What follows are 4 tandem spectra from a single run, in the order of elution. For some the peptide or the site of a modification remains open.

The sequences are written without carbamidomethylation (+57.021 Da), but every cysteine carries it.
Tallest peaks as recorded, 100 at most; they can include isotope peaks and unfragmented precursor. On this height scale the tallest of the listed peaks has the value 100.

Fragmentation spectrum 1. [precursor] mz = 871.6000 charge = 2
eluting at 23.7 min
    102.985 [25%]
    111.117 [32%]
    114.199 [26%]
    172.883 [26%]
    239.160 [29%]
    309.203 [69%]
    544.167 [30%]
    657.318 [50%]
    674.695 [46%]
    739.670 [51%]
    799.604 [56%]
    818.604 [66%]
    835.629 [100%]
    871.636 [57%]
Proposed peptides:
1) LLLLRLLGPRLLRPV (60%)
2) other (40%)
Fragment assignments:
835.629 b7

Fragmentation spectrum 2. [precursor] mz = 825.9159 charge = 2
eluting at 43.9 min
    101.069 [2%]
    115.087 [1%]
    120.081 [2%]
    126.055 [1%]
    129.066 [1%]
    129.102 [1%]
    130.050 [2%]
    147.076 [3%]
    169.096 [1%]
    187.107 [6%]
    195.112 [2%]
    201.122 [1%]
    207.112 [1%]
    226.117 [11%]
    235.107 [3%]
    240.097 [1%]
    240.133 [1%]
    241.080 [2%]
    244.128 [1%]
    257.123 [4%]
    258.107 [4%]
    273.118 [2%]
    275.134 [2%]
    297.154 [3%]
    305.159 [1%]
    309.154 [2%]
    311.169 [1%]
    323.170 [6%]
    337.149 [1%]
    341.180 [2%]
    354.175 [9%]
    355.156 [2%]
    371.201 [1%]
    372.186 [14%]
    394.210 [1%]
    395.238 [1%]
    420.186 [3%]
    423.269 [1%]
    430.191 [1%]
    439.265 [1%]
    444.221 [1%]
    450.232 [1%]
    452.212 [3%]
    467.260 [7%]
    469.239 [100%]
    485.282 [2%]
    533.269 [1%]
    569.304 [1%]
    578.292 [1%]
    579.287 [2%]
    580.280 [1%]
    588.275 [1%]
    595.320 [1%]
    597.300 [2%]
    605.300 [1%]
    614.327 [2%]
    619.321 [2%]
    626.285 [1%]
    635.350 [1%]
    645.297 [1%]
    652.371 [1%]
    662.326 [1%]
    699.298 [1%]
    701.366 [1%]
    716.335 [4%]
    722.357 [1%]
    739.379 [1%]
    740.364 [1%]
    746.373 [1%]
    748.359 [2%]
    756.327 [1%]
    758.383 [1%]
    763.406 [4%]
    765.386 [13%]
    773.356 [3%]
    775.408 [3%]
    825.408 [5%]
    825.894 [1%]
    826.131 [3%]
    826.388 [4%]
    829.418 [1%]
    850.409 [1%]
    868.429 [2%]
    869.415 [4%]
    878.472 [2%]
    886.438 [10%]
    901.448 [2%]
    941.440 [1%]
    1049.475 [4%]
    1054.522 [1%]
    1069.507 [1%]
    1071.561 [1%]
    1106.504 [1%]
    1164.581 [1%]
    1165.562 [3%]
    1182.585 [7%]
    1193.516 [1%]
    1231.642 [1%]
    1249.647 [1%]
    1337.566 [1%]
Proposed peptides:
1) FSGQPQQLPAQPPQQ (99%)
Modifications: none; Error: +0.7 ppm; Intensity explained: 74%; Cleavages seen: 10 of 14; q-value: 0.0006; Residues whose order the peaks leave open: F1-S2, G3-Q4, P5-Q6, P9-A10
Fragment assignments:
101.069 immonium Q
120.081 immonium F
129.066 y1-H2O
130.050 y1-NH3
147.076 y1
169.096 int. PA
195.112 int. PP
207.112 a2
226.117 int. QP
235.107 b2
257.123 y2-H2O
258.107 y2-NH3
273.118 int. SGQ
275.134 y2
297.154 int. PAQ
323.170 int. QPP
354.175 y3-H2O
355.156 y3-NH3
372.186 y3
394.210 int. PAQP
420.186 b4
452.212 y4-NH3
467.260 int. PQQL
469.239 y4
597.300 y5
619.321 int. PAQPPQ
635.350 int. PQQLPA
645.297 b6
748.359 y7-NH3
756.327 b7-NH3
765.386 y7
773.356 b7
868.429 b8-H2O
869.415 b8-NH3
878.472 y8
886.438 b8
1054.522 b10
1164.581 b11-H2O
1165.562 b11-NH3
1182.585 b11
1231.642 y11

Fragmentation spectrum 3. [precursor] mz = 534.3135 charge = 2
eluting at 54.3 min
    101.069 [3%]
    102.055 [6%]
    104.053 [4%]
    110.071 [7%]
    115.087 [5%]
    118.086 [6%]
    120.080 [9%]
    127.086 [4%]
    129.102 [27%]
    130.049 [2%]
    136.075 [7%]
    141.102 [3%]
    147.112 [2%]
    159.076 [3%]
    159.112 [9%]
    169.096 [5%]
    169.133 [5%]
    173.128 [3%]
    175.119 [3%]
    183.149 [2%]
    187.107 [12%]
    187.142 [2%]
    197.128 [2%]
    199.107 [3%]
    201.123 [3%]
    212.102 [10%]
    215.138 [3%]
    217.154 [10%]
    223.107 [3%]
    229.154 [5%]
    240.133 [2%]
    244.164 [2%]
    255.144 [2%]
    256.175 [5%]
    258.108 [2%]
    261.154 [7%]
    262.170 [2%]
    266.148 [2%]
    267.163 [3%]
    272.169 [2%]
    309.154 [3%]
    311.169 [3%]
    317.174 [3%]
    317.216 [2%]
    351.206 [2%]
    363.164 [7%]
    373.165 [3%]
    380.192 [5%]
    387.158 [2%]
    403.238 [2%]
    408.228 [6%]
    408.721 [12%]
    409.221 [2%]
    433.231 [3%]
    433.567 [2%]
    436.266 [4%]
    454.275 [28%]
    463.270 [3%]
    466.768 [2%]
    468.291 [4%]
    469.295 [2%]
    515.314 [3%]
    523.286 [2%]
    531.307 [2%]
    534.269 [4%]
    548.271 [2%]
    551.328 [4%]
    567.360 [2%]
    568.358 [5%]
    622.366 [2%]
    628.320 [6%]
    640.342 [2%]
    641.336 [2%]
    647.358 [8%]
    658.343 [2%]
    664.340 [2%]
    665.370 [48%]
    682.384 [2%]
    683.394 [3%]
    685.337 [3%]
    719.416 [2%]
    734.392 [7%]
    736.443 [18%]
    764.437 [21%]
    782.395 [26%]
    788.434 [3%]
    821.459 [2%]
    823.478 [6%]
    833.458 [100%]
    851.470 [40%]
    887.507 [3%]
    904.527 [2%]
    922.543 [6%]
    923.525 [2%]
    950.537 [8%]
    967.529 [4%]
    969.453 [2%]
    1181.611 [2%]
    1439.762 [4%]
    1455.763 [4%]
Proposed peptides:
1) RVPTPNVSVV (90%)
Modifications: none; Error: -1.0 ppm; Intensity explained: 55%; Cleavages seen: 7 of 9; Residues whose order the peaks leave open: R1-V2, P3-T4
Fragment assignments:
118.086 y1
159.112 int. VS-CO
169.096 int. VS-H2O
169.133 int. VP-CO
187.107 int. VS
197.128 int. VP
199.107 int. PT
212.102 int. PN
217.154 y2
256.175 b2
267.163 b5-H2O^2
311.169 int. PNV
436.266 b4-H2O
454.275 b4
466.768 b9-H2O^2
551.328 b5
647.358 b6-H2O
665.370 b6
736.443 a7
764.437 b7
823.478 a8
833.458 b8-H2O
851.470 b8
922.543 a9
950.537 b9

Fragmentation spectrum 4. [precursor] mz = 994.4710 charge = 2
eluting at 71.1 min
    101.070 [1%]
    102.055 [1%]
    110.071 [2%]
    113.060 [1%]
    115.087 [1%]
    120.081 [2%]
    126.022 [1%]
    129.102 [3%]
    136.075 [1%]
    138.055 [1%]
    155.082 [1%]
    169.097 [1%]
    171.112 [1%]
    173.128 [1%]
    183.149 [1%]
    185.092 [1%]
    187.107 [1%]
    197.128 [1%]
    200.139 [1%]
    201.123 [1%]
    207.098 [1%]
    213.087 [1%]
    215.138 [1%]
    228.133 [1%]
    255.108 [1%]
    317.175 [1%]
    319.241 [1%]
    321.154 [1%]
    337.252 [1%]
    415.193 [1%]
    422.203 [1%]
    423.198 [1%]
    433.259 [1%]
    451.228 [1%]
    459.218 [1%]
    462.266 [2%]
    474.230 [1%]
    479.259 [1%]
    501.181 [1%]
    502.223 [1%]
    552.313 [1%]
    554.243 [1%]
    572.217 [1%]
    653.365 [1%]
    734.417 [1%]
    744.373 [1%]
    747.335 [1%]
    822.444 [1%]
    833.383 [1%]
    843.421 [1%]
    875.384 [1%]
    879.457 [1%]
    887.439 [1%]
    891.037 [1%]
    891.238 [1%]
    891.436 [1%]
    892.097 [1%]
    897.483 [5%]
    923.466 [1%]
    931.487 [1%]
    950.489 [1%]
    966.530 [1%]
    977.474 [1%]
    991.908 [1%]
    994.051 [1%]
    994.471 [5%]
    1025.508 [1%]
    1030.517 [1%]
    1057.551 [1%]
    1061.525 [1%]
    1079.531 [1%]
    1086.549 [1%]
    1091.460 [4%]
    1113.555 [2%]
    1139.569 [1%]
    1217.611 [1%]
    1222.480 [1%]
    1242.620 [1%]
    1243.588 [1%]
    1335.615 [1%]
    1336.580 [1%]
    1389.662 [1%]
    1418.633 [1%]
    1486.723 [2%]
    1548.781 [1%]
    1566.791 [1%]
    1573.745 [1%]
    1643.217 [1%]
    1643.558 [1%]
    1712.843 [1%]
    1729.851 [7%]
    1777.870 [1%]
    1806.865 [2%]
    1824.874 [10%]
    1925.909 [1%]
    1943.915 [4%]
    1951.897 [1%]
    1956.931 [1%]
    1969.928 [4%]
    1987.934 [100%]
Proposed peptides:
1) (+42.01)-TDRSPFETDMLTLTRY (90%)
Modifications: acetylation on the N-terminus; Error: -4.1 ppm; Intensity explained: 70%; Cleavages seen: 9 of 15; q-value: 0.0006; Residues whose order the peaks leave open: T1-D2, F6-E7, T8-D9, M10-L11, L13-R15
Fragment assignments:
102.055 immonium E
120.081 immonium F
136.075 immonium Y
321.154 y2-NH3
415.193 b3
422.203 y3-NH3
474.230 a4
502.223 b4
552.313 y4
653.365 y5
875.384 b7
897.483 y7
994.471 p^2
1091.460 b9
1113.555 y9
1389.662 y11
1486.723 y12
1573.745 y13
1729.851 y14
1806.865 b15
1987.934 p

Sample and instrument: Species: Mus musculus. Peptidomics of mouse enteroendocrine cells (FACS-purified NeuroD1/YFP-positive cells), gastrointestinal tissue and primary intestinal culture supernatants to identify novel gut-derived peptides. Designs include regional comparison along the gut, basal versus forskolin/IBMX/glucose-stimulated secretion, and lean versus high fat diet-fed mice. Selected candidate peptides were then tested in vivo for effects on glucose tolerance. Data were acquired on peptides that had not been treated with a protease. Mass spectrometer: Q Exactive.